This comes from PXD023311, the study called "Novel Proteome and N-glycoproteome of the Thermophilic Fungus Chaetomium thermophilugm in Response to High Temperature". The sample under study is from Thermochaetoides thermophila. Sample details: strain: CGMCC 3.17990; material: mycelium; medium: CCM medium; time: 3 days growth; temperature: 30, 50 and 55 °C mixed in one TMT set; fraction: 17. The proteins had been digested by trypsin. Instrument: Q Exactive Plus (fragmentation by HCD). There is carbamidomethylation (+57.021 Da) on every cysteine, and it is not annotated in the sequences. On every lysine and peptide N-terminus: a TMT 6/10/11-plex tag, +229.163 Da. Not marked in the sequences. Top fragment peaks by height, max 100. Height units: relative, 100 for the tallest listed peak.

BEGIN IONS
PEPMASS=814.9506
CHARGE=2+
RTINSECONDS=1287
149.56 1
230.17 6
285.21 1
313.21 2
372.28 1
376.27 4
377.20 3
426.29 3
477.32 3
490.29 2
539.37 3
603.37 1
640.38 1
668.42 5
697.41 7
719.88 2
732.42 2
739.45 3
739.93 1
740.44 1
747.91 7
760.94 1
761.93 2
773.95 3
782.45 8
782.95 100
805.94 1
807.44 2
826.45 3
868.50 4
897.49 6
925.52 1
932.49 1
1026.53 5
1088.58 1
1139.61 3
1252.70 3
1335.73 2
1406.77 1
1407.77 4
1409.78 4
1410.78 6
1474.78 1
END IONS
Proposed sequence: M(ox)LLEAEGYTK
Confidence: very strong, 99%
Modified residues: oxidation on M1
Formula: C67[13C]8H123N13[15N]2O22S
Mass error: -1.9 ppm
Bond coverage: 8 of 9
Protein's organism: Chaetomium thermophilum
Explained peaks: 376.27: y1 | 477.32: y2 | 697.41: y4 | 826.45: y5 | 897.49: y6 | 1026.53: y7 | 1139.61: y8 | 1252.70: y9 | 377.20: b1 | 490.29: b2 | 603.37: b3 | 732.42: b4 | 932.49: b6 | 426.29: b2-64 | 539.37: b3-64 | 668.42: b4-64 | 739.45: b5-64 | 868.50: b6-64 | 925.52: b7-64 | 1088.58: b8-64 | 782.95: prec-64^2 | 805.94: prec-18^2 | 230.17: cleaved tag